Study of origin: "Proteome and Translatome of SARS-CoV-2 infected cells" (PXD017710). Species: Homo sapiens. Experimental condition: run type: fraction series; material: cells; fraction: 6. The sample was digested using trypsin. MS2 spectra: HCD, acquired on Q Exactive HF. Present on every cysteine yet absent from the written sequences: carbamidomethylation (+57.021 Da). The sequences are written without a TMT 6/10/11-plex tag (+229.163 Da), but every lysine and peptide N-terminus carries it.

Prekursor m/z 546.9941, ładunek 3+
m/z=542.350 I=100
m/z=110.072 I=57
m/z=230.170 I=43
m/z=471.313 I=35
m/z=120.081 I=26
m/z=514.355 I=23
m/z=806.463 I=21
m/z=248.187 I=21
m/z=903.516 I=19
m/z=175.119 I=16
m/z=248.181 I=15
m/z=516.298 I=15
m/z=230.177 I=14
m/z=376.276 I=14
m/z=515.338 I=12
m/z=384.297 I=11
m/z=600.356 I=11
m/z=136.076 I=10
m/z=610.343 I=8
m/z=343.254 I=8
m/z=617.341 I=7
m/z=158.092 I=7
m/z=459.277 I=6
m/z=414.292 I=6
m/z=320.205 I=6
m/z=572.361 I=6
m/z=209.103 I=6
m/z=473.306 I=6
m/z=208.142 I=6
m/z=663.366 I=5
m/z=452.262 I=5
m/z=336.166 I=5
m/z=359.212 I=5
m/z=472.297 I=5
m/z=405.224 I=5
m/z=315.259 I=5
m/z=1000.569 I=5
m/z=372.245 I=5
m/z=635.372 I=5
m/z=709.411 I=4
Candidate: LAGAPPPPVHAINR
How sure: very high, 99%
Could also be: none
Modified residues: only the fixed ones; Elemental formula: C72[13C]4H124N21[15N]O18; Theoretical neutral mass: 1637.9568 Da; Bonds covered: 10 of 13; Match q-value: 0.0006; Source protein: Solute carrier family 23 member 1 (SLC23A1, Q9UHI7); Location: 345-358; Observed mass: 1637.960 Da; Residues whose order the peaks leave open: H10-N13
What each peak is: y_1 +R (175.12), y_5 (610.34), y_6 +V (709.41), y_7 +P (806.46), y_8 +P (903.52), y_8 2+ (452.26), y_9 +P (1000.57), b_1 +L (343.25), b_2 +A (414.29), b_3 +G (471.31), b_4 +A (542.35), y_1-NH3 (158.09), a_1 (315.26), a_4 (514.36), int HA (209.10), int PVHA (405.22), H immonium (110.07), whole tag (230.17)